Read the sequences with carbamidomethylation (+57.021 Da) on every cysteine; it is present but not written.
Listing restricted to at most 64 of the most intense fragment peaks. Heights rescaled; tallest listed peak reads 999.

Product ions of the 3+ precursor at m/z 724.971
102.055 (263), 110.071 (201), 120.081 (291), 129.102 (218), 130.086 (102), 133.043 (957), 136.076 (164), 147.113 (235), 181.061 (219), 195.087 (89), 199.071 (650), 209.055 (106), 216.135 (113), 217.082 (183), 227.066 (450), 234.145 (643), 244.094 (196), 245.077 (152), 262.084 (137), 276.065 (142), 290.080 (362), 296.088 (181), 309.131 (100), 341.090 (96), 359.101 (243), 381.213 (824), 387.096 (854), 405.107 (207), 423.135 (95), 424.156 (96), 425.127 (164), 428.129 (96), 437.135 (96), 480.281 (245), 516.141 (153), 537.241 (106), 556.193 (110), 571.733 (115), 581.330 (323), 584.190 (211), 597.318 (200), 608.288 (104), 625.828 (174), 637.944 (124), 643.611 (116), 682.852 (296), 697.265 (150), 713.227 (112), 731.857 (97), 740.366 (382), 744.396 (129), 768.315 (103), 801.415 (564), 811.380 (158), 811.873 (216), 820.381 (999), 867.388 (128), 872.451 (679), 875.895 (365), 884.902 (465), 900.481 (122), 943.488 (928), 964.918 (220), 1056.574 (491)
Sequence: EDCECDNGHLAAGYTVFSK
Confidence: 0.99
Mods: only the fixed ones | Bond coverage: 17 of 18 | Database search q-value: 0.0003 | Measured neutral mass: 2171.891 Da
What each peak is:
147.113 → y1
234.145 → y2
381.213 → y3
480.281 → y4
581.330 → y5
744.396 → y6
801.415 → y7
872.451 → y8
943.488 → y9
1056.574 → y10
597.318 → y11 2+
625.828 → y12 2+
682.852 → y13 2+
740.366 → y14 2+
820.381 → y15 2+
884.902 → y16 2+
964.918 → y17 2+
643.611 → y17 3+
245.077 → b2
405.107 → b3
129.102 → y1-H2O
130.086 → y1-NH3
216.135 → y2-H2O
731.857 → y14-NH3 2+
811.380 → y15-H2O 2+
811.873 → y15-NH3 2+
875.895 → y16-H2O 2+
227.066 → b2-H2O
387.096 → b3-H2O
516.141 → b4-H2O
102.055 → a1
217.082 → a2
195.087 → internal-GH
262.084 → internal-CE-CO
276.065 → internal-DC
290.080 → internal-CE
309.131 → internal-NGH
424.156 → internal-DNGH
110.071 → Imm-H
120.081 → Imm-F
133.043 → Imm-C(cam)
136.076 → Imm-Y

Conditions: Experimental condition: run type: standard; material: synthetic tryptic peptide pool. For these measurements the instrument was Orbitrap Fusion ETD and fragmentation was done by HCD. Material: synthetic peptides.